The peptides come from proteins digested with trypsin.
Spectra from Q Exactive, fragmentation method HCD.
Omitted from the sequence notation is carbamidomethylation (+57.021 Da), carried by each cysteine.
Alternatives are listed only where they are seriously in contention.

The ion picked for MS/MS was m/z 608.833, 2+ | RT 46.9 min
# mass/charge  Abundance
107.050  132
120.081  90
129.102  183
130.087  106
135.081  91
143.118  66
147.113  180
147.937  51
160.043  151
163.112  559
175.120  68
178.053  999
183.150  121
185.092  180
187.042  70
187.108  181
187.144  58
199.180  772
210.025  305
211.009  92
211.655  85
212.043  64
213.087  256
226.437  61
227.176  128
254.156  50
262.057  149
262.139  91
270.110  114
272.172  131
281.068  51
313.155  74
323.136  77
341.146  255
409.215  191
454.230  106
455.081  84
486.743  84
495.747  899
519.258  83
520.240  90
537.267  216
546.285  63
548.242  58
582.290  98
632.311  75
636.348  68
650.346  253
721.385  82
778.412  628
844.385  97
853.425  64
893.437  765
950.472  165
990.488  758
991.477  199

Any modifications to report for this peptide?
No, there is none to report.

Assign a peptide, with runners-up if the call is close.
LLPDGAIQFDK (secure)

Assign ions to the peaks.
120.081 is imm(F) | 129.102 is y1-H2O | 130.087 is y1-NH3 | 147.113 is y1 | 185.092 is int PD-CO | 199.180 is a2 | 213.087 is int PD | 227.176 is b2 | 262.139 is y2 | 270.110 is int PDG | 341.146 is int PDGA | 454.230 is int PDGAI | 486.743 is y9-H2O++ | 495.747 is y9++ | 519.258 is y4-H2O | 520.240 is y4-NH3 | 537.267 is y4 | 582.290 is int PDGAIQ | 650.346 is y5 | 721.385 is y6 | 778.412 is y7 | 893.437 is y8 | 990.488 is y9

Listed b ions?
b2.

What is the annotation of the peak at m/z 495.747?
The ion at m/z 495.747 is y9++, corresponding to the last 9 residues (PDGAIQFDK), charge 2+.

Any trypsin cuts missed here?
The peptide contains none.